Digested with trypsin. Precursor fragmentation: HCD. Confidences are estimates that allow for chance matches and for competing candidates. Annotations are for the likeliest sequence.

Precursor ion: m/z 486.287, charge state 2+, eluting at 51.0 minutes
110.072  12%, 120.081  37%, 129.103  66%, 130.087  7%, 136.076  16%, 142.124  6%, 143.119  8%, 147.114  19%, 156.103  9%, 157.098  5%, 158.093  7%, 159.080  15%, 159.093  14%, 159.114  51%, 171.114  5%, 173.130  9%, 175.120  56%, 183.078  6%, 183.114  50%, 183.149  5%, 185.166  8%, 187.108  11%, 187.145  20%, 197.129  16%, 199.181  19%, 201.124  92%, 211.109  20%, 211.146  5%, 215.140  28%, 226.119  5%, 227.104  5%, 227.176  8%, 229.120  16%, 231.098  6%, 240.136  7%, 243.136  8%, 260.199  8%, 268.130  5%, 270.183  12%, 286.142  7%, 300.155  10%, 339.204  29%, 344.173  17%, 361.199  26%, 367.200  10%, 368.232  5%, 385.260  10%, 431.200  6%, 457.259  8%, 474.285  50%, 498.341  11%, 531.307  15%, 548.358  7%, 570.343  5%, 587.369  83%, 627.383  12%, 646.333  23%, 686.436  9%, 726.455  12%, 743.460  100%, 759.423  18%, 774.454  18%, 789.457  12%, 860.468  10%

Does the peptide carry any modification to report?
No modifications to list.

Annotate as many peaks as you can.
{"175.120": "y1", "361.199": "y2", "474.285": "y3", "587.369": "y4", "686.436": "y5", "743.460": "y6", "229.120": "b2", "286.142": "b3", "158.093": "y1-NH3", "344.173": "y2-NH3", "457.259": "y3-NH3", "570.343": "y4-NH3", "211.109": "b2-H2O", "268.130": "b3-H2O", "367.200": "b4-H2O", "201.124": "a2", "129.103": "internal-VG-CO", "157.098": "internal-VG", "199.181": "internal-IL-CO", "227.176": "internal-IL", "270.183": "internal-GVI", "159.093": "W immonium"}

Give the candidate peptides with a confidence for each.
1) EVGVILWR	99%